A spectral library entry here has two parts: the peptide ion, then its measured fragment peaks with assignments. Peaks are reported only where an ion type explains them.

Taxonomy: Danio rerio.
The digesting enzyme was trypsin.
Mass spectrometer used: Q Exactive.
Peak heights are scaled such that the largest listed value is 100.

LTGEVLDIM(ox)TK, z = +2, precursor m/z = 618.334
86.097[100%] = imm. L/I,102.055[8%] = imm. E,129.102[25%] = y1-18,
130.086[9%] = y1-17,147.113[13%] = y1,187.144[35%] = a2,
197.128[9%] = b2-18,215.138[28%] = b2,248.160[5%] = y2,
254.149[12%] = b3-18,286.139[11%] = int(GEV),288.118[17%] = int(TGE),
331.200[5%] = y3-64,387.186[7%] = int(TGEV),395.194[15%] = y3,
444.279[10%] = y4-64,508.281[15%] = y4,559.304[8%] = y5-64,
623.305[19%] = y5,672.392[14%] = y6-64,736.391[30%] = y6,
771.457[7%] = y7-64,835.454[12%] = y7,957.524[19%] = y9-64,
1021.521[18%] = y9,1122.567[7%] = y10
Estimated probability: 99%

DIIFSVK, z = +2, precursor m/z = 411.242
60.045[4%] = imm. S,72.081[27%] = imm. V,84.081[11%] = imm. K-17,
86.097[95%] = imm. L/I,88.040[4%] = a1,120.081[27%] = imm. F,
129.102[17%] = y1-18,130.086[7%] = y1-17,147.112[21%] = y1,
159.113[3%] = int(SV-28),187.108[5%] = int(SV),201.123[100%] = a2,
207.113[4%] = int(FS-28),229.118[12%] = b2,233.164[9%] = int(IF-28),
235.107[2%] = int(FS),246.180[7%] = y2,261.160[6%] = int(IF),
330.181[10%] = int(IFS-18),333.213[16%] = y3,348.191[8%] = int(IFS),
480.280[15%] = y4,593.363[19%] = y5
Estimated probability: 99%